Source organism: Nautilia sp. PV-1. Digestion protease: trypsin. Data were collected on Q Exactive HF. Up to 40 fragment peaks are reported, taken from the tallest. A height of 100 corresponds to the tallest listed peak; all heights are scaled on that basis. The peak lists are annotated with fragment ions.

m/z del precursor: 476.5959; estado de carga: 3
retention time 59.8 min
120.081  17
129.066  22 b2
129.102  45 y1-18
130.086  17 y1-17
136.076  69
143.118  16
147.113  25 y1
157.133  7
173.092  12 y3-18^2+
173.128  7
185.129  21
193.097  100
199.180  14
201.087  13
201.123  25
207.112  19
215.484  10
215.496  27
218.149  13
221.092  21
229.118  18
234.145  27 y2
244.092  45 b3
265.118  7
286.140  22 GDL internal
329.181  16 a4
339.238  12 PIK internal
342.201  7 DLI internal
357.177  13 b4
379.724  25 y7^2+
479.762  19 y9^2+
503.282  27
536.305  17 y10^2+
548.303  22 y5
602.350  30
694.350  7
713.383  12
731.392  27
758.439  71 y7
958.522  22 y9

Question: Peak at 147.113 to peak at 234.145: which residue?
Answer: For a gap of 87.032, the match is serine (S), with residue mass 87.032.

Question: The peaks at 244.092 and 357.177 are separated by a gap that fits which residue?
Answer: The distance between the peaks is 113.085, which fits the residue mass of leucine or isoleucine (L/I), 113.084.

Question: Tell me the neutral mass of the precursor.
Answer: It is 1426.766 Da, since (m/z − 1.00728) × 3 gives that value.

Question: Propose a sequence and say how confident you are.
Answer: AGDLIAEPIKGESK
Match confidence: very strong

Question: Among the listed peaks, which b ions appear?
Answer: b2, b3 and b4.